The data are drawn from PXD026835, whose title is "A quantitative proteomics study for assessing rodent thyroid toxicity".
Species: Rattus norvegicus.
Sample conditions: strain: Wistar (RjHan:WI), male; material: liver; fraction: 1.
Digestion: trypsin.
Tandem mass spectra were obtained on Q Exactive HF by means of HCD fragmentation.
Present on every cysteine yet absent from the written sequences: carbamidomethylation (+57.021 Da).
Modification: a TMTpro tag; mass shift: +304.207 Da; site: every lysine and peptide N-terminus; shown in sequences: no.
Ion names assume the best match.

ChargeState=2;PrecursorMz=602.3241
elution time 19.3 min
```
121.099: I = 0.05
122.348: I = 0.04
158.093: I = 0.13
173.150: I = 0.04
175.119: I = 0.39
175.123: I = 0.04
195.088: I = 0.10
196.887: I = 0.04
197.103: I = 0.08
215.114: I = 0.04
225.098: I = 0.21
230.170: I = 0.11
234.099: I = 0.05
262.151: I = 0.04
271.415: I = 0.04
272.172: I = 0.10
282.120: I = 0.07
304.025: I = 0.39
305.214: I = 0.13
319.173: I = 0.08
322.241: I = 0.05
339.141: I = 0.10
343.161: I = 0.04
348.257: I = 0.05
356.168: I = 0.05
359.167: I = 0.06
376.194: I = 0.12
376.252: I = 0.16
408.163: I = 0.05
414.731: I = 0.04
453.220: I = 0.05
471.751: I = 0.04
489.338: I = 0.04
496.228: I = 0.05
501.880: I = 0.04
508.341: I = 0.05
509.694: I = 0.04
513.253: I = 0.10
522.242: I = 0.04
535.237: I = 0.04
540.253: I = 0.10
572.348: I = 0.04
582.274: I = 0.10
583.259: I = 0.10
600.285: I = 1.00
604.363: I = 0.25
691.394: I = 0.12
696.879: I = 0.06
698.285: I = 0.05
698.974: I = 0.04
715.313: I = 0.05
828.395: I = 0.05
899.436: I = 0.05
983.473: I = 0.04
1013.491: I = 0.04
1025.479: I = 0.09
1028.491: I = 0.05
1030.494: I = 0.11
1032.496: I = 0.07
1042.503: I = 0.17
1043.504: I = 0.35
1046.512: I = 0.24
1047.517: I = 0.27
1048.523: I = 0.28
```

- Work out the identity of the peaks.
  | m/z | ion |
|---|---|
| 175.119 | y1 |
| 262.151 | y2 |
| 319.173 | y3 |
| 376.194 | y4 |
| 513.253 | y5 |
| 600.285 | y6 |
| 715.313 | y7 |
| 828.395 | y8 |
| 376.252 | b1 |
| 489.338 | b2 |
| 604.363 | b3 |
| 691.394 | b4 |
| 414.731 | b5(2+) |
| 471.751 | b7(2+) |
| 158.093 | y1-NH3 |
| 359.167 | y4-NH3 |
| 496.228 | y5-NH3 |
| 582.274 | y6-H2O |
| 583.259 | y6-NH3 |
| 698.285 | y7-NH3 |
| 348.257 | a1 |
| 195.088 | HG internal |
| 197.103 | SH-CO internal |
| 225.098 | SH internal |
| 282.120 | SHG internal |
| 339.141 | SHGG internal |
| 305.214 | intact tag |

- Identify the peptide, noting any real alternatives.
  ALDSHGGSR - very high, 99%

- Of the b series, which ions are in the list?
  b1, b2, b3, b4, b5 and b7.